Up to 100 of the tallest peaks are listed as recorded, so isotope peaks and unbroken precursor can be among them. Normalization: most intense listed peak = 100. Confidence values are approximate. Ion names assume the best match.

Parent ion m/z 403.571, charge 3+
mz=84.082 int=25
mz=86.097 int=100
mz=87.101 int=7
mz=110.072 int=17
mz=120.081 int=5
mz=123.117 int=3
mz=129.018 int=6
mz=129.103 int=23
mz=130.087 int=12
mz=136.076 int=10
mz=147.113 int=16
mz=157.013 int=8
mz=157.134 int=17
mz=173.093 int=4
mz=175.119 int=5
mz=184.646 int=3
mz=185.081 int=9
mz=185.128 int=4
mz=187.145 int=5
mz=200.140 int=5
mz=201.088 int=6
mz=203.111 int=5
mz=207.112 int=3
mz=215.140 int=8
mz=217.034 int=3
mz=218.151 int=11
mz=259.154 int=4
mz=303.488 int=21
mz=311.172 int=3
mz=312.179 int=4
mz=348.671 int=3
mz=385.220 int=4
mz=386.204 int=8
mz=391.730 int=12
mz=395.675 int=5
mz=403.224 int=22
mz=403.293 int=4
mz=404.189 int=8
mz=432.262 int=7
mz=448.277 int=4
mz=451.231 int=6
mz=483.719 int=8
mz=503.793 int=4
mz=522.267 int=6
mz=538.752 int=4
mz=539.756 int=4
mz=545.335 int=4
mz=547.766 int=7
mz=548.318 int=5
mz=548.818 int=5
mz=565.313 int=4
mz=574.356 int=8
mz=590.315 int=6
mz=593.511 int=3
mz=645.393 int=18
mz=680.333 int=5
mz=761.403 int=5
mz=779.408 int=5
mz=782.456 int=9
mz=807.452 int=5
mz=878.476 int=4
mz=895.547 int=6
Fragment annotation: y1 at 147.113, y2 at 218.151, y6 at 574.356, y7 at 645.393, y8 at 782.456, y8^2 at 391.730, y9 at 895.547, y9^2 at 448.277, y11^2 at 548.318, b2 at 185.128, y1-18 at 129.103, y1-17 at 130.087, y2-18 at 200.140, y10-18^2 at 503.793, a2 at 157.134, int AE-28 at 173.093, int AE at 201.088, int AELH at 451.231, Imm-K-17 at 84.082, Imm-L/I at 86.097, Imm-H at 110.072, Imm-L/I isotope at 87.101, y11^2 isotope at 548.818
Best candidate: LAELHAASVVAK, probability 0.99
Calculated monoisotopic mass: 1207.6925 Da; Matched intensity: 58%; Backbone bonds with an ion: 8 of 11; Measured neutral mass: 1207.691 Da

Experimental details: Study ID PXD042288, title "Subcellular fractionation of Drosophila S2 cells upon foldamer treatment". Organism of origin: Drosophila melanogaster. Sample conditions: material: cultured cells; medium: Schneider's Drosophila medium; time: 48 h. For digestion, trypsin was used. Mass spectrometer Q Exactive HF, fragmentation HCD.